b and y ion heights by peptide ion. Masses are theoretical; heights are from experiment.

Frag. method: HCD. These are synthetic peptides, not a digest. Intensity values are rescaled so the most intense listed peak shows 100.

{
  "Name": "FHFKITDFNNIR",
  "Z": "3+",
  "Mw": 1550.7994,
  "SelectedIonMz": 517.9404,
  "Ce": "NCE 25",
  "peaks": [[175.119, 6, "y(1)"], [285.135, 56, "b(2)"], [288.203, 6, "y(2)"], [332.182, 6, "y(5) 2+"], [337.195, 3, "b(5) 2+"], [387.719, 8, "b(6) 2+"], [402.246, 14, "y(3)"], [440.220, 6, "y(7) 2+"], [445.232, 19, "b(7) 2+"], [516.289, 33, "y(4)"], [560.298, 3, "b(4)"], [560.809, 11, "y(9) 2+"], [634.343, 100, "y(10) 2+"], [663.357, 28, "y(5)"], [673.382, 6, "b(5)"], [702.873, 17, "y(11) 2+"], [778.384, 19, "y(6)"], [879.432, 19, "y(7)"], [889.457, 3, "b(7)"], [992.516, 14, "y(8)"]]
}

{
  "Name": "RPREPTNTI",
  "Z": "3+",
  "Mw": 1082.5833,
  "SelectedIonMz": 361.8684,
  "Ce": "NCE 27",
  "peaks": [[132.102, 22, "y(1)"], [205.635, 1, "b(3) 2+"], [233.150, 6, "y(2)"], [254.161, 2, "b(2)"], [270.156, 15, "b(4) 2+"], [318.682, 5, "b(5) 2+"], [347.193, 7, "y(3)"], [369.206, 30, "b(6) 2+"], [410.262, 2, "b(3)"], [426.228, 100, "b(7) 2+"], [476.752, 46, "b(8) 2+"], [851.448, 1, "b(7)"]]
}

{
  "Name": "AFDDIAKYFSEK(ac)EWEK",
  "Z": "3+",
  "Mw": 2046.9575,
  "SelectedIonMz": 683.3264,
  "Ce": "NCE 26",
  "peaks": [[147.113, 4, "y(1)"], [219.113, 12, "b(2)"], [276.155, 1, "y(2)"], [334.140, 4, "b(3)"], [449.167, 5, "b(4)"], [462.235, 4, "y(3)"], [489.232, 1, "y(7) 2+"], [562.251, 1, "b(5)"], [591.277, 3, "y(4)"], [708.346, 7, "y(10) 2+"], [743.864, 24, "y(11) 2+"], [761.383, 8, "y(5)"], [800.406, 10, "y(12) 2+"], [857.920, 20, "y(13) 2+"], [890.425, 4, "y(6)"], [915.433, 100, "y(14) 2+"], [924.446, 5, "b(8)"], [977.457, 13, "y(7)"], [988.967, 7, "y(15) 2+"], [1071.515, 1, "b(9)"], [1124.526, 6, "y(8)"], [1158.547, 1, "b(10)"], [1287.589, 10, "y(9)"]]
}

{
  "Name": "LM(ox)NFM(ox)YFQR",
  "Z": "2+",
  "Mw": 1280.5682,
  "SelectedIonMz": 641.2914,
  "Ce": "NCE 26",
  "peaks": [[175.119, 15, "y(1)"], [261.127, 57, "b(2)"], [303.178, 14, "y(2)"], [375.170, 15, "b(3)"], [450.246, 21, "y(3)"], [454.210, 2, "y(6) 2+"], [511.232, 4, "y(7) 2+"], [522.238, 9, "b(4)"], [584.749, 32, "y(8) 2+"], [613.309, 30, "y(4)"], [669.273, 4, "b(5)"], [760.345, 30, "y(5)"], [832.337, 2, "b(6)"], [907.413, 24, "y(6)"], [979.405, 2, "b(7)"], [1021.456, 100, "y(7)"], [1107.464, 1, "b(8)"], [1168.491, 4, "y(8)"]]
}

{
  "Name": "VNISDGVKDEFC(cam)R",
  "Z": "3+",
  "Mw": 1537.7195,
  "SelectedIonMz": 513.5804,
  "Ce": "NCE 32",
  "peaks": [[175.119, 8, "y(1)"], [214.119, 46, "b(2)"], [335.150, 2, "y(2)"], [427.695, 25, "y(6) 2+"], [477.229, 4, "y(7) 2+"], [482.218, 12, "y(3)"], [505.740, 39, "y(8) 2+"], [563.253, 35, "y(9) 2+"], [606.769, 100, "y(10) 2+"], [611.261, 26, "y(4)"], [663.311, 73, "y(11) 2+"], [720.333, 59, "y(12) 2+"], [726.288, 54, "y(5)"], [854.383, 52, "y(6)"], [953.451, 3, "y(7)"], [1010.472, 20, "y(8)"], [1125.499, 10, "y(9)"], [1212.531, 25, "y(10)"]]
}

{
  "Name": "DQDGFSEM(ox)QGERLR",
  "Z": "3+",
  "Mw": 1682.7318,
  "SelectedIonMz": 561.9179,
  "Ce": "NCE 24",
  "peaks": [[244.093, 27, "b(2)"], [359.120, 5, "b(3)"], [453.235, 4, "y(7) 2+"], [517.756, 5, "y(8) 2+"], [634.806, 11, "y(10) 2+"], [663.317, 43, "y(11) 2+"], [720.830, 100, "y(12) 2+"]]
}

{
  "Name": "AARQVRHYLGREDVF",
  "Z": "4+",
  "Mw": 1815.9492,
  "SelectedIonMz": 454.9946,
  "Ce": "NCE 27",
  "peaks": [[166.086, 15, "y(1)"], [410.238, 2, "b(7) 2+"], [491.770, 3, "b(8) 2+"], [518.275, 100, "b(13) 3+"], [551.297, 23, "b(14) 3+"], [722.347, 1, "y(6)"]]
}